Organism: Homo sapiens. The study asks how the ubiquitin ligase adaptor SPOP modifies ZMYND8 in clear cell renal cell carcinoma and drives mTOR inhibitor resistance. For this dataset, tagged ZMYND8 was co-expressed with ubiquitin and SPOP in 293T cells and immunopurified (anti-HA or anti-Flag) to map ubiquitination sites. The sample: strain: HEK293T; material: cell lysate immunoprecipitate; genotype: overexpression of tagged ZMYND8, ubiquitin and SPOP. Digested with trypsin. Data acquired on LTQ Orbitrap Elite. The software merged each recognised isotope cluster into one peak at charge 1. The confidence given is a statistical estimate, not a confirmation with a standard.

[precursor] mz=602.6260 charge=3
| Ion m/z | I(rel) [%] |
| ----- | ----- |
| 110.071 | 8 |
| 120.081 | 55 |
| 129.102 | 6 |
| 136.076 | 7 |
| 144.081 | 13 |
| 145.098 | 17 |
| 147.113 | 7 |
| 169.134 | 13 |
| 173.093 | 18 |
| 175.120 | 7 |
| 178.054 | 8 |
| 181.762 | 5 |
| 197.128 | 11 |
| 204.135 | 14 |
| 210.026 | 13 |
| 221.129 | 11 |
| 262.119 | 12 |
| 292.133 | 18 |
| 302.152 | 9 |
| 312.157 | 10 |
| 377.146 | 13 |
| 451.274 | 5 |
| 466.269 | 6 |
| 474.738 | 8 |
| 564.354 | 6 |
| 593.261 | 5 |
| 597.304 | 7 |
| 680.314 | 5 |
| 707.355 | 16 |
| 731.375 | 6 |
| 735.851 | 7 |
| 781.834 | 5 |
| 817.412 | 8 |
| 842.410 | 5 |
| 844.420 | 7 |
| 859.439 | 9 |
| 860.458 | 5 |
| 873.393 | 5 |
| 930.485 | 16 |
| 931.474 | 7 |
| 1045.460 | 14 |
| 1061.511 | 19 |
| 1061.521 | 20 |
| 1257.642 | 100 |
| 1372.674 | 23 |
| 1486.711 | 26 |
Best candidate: ATFNDPVMAQQHYVGK (prob. 0.99)
Modified residues: none
Formula: C80H120N22O24S
Share of listed intensity explained: 67%
Cleavages seen: 11 of 15
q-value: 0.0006
Protein: Zinc finger protein 346 (ZNF346, Q9UL40)
Position in protein: 192-207
Taxon: Homo sapiens
Residues whose order the peaks leave open: A1-T2, P6-V7, Q11-H12, Y13-V14
Peaks accounted for: 110.071 -> imm H | 120.081 -> imm F | 129.102 -> y1-H2O | 136.076 -> imm Y | 145.098 -> a2 | 147.113 -> y1 | 169.134 -> PV-CO internal | 173.093 -> b2 | 197.128 -> PV internal | 204.135 -> y2 | 262.119 -> FN internal | 302.152 -> b3-H2O | 312.157 -> DPV internal | 377.146 -> FND internal | 466.269 -> y4 | 731.375 -> y6 | 842.410 -> y7-NH3 | 859.439 -> y7 | 930.485 -> y8 | 1061.521 -> y9 | 1257.642 -> y11 | 1372.674 -> y12 | 1486.711 -> y13